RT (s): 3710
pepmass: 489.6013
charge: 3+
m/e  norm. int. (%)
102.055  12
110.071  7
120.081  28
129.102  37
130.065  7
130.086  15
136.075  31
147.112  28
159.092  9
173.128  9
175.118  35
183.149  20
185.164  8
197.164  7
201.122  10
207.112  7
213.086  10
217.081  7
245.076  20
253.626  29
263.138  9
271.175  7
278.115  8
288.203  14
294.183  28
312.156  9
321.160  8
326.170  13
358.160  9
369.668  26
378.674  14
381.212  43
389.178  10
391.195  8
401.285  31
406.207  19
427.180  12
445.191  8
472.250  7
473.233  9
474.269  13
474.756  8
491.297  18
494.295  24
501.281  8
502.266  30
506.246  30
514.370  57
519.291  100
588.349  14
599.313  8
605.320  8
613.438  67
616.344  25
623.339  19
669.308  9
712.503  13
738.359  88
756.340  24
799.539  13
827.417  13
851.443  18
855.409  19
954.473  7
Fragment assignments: 102.06 imm. E; 120.08 imm. F; 129.10 y1-H2O; 130.09 y1-NH3; 136.08 imm. Y; 147.11 y1; 173.13 int LS-CO; 201.12 int LS; 217.08 int DE-CO; 245.08 int DE; 278.12 int YN; 294.18 y2; 326.17 int PID; 358.16 int IDE; 381.21 y3; 389.18 b3-NH3; 391.20 int YNL; 406.21 b3; 445.19 int DELS; 474.76 y8²⁺; 491.30 a4; 494.30 y4; 501.28 b4-H2O; 502.27 b4-NH3; 519.29 b4; 588.35 a5; 599.31 b5-NH3; 616.34 b5; 623.34 y5; 738.36 y6; 851.44 y7
Candidate sequences:
* KYNLPIDELSFK (firm, 99%)
Chemical formula: C69H107N15O20
Monoisotopic mass: 1465.7817 Da
Species: Homo sapiens

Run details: Sampled organism(s): Homo sapiens. Sample details: material: ejaculated spermatozoa. The proteins were cleaved with trypsin. The fragments were produced by HCD.